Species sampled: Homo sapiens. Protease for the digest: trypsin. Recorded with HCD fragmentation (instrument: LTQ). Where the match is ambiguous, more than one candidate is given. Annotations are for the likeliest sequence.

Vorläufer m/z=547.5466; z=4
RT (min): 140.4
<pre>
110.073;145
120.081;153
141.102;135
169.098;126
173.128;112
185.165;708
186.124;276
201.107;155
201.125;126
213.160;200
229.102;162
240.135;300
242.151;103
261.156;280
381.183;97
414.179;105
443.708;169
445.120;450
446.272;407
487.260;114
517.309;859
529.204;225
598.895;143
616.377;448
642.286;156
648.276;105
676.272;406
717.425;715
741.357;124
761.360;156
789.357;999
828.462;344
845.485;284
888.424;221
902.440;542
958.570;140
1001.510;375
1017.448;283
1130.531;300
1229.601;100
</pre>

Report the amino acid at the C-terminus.
Lysine, i.e. K.

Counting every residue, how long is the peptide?
18 amino acid residues.

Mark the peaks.
y4 at 517.309, y6 at 717.425, a2 at 185.165, y5 at 616.377, y3 at 446.272, b8 at 1001.510, y7-NH3 at 828.462, y7 at 845.485, y2 at 261.156, int. DFEH at 529.204, b7 at 888.424, b2 at 213.160, int. PM at 229.102, int. PM-CO at 201.107, imm. F at 120.081, imm. H at 110.073, y8 at 958.570, int. TV at 201.125, b6 at 741.357, int. TV-CO at 173.128, int. FEH at 414.179, int. LQ at 242.151, b10 at 1229.601

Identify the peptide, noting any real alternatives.
VLDFEHFLPMLQTVAK(+57.02)NK, 85%; else VLDFEHFLPMLQTVAKNK(+57.02), 5%
The peaks do not settle the modification site.

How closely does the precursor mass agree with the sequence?
With a calculated m/z of 547.5462, the error comes to +0.7 ppm.

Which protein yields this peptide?
Myosin light polypeptide 6 (MYL6, P60660), residues 64 to 81.

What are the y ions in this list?
y2, y3, y4, y5, y6, y7 and y8.

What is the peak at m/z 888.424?
m/z 888.424: b7, the first 7 residues (VLDFEHF), charge 1+.